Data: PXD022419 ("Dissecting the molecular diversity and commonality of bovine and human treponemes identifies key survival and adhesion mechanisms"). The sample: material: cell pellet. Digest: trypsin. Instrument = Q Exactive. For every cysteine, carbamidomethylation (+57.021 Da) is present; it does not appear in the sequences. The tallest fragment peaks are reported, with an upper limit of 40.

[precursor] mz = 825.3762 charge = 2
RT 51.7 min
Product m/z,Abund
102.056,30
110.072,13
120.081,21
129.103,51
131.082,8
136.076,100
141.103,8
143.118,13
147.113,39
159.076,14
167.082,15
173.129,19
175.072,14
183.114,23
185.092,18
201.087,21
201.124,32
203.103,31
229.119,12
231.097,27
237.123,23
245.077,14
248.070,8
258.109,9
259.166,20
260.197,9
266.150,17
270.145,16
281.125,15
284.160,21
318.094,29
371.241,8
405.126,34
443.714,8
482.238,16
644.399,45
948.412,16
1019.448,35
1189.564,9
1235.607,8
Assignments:
- y1 +K, 147.11
- y2 +I, 260.20
- y7, 948.41
- y8 +A, 1019.45
- b2 +IS, 201.12
- y1-H2O, 129.10
- b2-H2O, 183.11
- b3-H2O, 270.15
- a2, 173.13
- internal SDD, 318.09
- internal SSDD, 405.13
- imm(Y), 136.08
Matches:
* ISSDDIASCYDYIK (strong, 90%)
PTMs: only the fixed ones
Chemical formula: C71H108N16O27S
Mass error: +5.3 ppm
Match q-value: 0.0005
Residues the ladder does not order: I1-S2, S3-I6, S8-Y12